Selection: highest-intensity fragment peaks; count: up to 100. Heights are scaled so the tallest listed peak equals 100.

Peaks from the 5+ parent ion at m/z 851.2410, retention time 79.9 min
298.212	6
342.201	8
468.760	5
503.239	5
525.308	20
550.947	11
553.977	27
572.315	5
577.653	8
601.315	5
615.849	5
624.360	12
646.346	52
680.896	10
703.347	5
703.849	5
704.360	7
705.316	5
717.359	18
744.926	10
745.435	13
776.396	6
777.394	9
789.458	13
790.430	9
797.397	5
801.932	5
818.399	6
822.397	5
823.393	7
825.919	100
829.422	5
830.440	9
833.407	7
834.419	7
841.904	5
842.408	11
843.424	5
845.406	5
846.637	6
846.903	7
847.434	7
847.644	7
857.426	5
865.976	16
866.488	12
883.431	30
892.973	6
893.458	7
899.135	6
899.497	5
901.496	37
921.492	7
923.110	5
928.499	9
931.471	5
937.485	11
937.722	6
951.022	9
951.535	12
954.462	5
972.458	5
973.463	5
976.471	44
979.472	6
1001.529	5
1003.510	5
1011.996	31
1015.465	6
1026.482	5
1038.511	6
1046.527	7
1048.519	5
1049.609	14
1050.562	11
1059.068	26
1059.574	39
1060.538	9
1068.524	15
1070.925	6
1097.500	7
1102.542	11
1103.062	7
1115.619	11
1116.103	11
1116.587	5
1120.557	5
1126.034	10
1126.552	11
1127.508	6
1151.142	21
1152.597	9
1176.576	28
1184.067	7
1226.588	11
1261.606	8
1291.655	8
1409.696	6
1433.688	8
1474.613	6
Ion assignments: y(7) = 717.359, y(12)²⁺ = 646.346, y(13)²⁺ = 703.849, y(14)²⁺ = 777.394, y(15)²⁺ = 825.919, y(15)³⁺ = 550.947, y(16)²⁺ = 883.431, y(17)²⁺ = 976.471, y(18)²⁺ = 1011.996, y(19)²⁺ = 1068.524, y(20)²⁺ = 1126.034, y(21)²⁺ = 1176.576, y(23)²⁺ = 1261.606, b(9)²⁺ = 468.760, b(10) = 1049.609, b(10)²⁺ = 525.308, b(12)²⁺ = 624.360, b(13)²⁺ = 680.896, b(14)²⁺ = 744.926, b(16)³⁺ = 553.977, b(17)²⁺ = 865.976, b(17)³⁺ = 577.653, b(18)²⁺ = 901.496, b(19)²⁺ = 951.022, b(21)²⁺ = 1059.068, b(22)²⁺ = 1115.619, b(23)²⁺ = 1151.142, b(12)-NH3²⁺ = 615.849, b(18)-NH3²⁺ = 892.973, b(21)-NH3²⁺ = 1050.562, prec-H2O⁵⁺ = 847.644, b(21)²⁺ 13C = 1059.574
Sequence: KPGRLPDTALPTLQNGAAVTDLAWDPFDPHRLAVAGEDAR
Match confidence: 90%
Close rivals: none close
Mods: none; Explained intensity: 58%; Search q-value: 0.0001; Organism: Homo sapiens; Observed mass: 4251.169 Da

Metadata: The sample is from Homo sapiens. Enzyme: trypsin. Fragmentation by HCD; spectra measured on Q Exactive HF-X.